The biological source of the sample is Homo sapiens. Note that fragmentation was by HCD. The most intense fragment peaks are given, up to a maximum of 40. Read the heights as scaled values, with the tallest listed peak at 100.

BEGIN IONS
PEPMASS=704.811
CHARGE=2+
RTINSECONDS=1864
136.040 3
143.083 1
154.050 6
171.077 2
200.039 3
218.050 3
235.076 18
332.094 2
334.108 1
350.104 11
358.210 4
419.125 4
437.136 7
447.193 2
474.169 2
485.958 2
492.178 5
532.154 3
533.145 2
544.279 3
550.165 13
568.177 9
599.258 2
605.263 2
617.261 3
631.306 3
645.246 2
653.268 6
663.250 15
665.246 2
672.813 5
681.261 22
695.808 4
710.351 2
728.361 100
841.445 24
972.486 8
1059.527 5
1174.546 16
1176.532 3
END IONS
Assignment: SM[Oxidation]DSMLPSGEGGPK (prob. 99%)
Formula: C56H93N15O23S2; Theoretical neutral mass: 1407.6010 Da; Backbone bonds with an ion: 8 of 13; From protein: Basic helix-loop-helix ARNT-like protein 1 (BMAL1, O00327); Observed mass: 1407.607 Da; Residues whose order the peaks leave open: S1-M2, G9-E10, G11-K14
Peak assignments:
m/z 358.21: y4
m/z 544.28: y6 +GE
m/z 631.31: y7 +S
m/z 728.36: y8 +P
m/z 841.45: y9 +L
m/z 972.49: y10 +M
m/z 1059.53: y11 +S
m/z 1174.55: y12 +D
m/z 235.08: b2 +SM[Oxidation]
m/z 350.10: b3 +D
m/z 437.14: b4 +S
m/z 568.18: b5 +M
m/z 681.26: b6 +L
m/z 710.35: y8-H2O
m/z 171.08: b2-CH4SO
m/z 332.09: b3-H2O
m/z 419.13: b4-H2O
m/z 550.17: b5-H2O
m/z 617.26: b6-CH4SO
m/z 663.25: b6-H2O
m/z 653.27: a6
m/z 672.81: parent-CH4SO 2+
m/z 695.81: parent-H2O 2+
m/z 334.11: internal DSM
m/z 447.19: internal DSML